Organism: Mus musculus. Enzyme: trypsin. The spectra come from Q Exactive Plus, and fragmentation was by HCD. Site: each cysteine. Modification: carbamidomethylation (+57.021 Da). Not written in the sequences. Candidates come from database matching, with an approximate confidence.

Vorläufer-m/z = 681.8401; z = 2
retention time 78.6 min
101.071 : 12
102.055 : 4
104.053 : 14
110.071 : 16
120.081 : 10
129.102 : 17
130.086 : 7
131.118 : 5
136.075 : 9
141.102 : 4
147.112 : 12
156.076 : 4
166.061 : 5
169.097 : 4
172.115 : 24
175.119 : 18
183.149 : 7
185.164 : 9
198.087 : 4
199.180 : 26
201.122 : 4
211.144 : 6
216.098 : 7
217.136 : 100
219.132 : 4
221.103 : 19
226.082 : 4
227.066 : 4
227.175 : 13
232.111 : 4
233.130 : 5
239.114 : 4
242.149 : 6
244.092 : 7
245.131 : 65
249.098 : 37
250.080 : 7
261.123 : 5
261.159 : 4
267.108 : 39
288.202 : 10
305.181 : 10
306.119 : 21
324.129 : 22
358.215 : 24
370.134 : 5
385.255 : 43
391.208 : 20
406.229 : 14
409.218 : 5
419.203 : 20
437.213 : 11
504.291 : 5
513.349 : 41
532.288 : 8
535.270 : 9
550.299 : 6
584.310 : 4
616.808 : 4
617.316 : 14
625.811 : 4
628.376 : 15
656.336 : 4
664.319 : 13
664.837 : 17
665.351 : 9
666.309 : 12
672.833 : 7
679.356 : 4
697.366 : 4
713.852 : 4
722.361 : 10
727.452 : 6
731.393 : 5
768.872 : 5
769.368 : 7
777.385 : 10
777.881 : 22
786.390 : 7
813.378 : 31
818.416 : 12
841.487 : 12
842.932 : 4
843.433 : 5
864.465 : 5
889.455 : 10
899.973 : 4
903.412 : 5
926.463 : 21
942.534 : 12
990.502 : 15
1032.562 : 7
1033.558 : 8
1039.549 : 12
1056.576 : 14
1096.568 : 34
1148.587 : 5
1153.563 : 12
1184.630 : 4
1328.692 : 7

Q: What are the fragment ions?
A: y1+ +K at 147.112, y3+ +SA at 305.181, y4+ +T at 406.229, y5+ +E at 535.270, y6+ +M at 666.309, y7+ +F at 813.378, y8+ +I at 926.463, y9+ +L at 1039.549, y10+ +G at 1096.568, y11++ +H at 617.316, b2+ +EH at 267.108, b3+ +G at 324.129, b4+ +L at 437.213, b5+ +I at 550.299, b6+ +F at 697.366, y1-H2O+ at 129.102, y1-NH3+ at 130.086, y2-NH3+ at 201.122, b2-H2O+ at 249.098, b3-H2O+ at 306.119, b4-H2O+ at 419.203, b5-H2O+ at 532.288, b6-H2O+ at 679.356, a1+ at 102.055, a2+ at 239.114, a4+ at 409.218, p-H2O++ at 672.833, M immonium at 104.053, H immonium at 110.071, F immonium at 120.081

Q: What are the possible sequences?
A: EHGLIFMETSAK [near certain, 99%]
Likely also present: MILIQDGSQNTNVDKPLR (3+), giving y1+ at 175.119, b2+ at 245.131, y2+ at 288.202, b3+ at 358.215, y3+ at 385.255, y4+ at 513.349, y5+ at 628.376, y7+ at 841.487, y8+ at 942.534, y9+ at 1056.576, y10+ at 1184.630, y12+ at 1328.692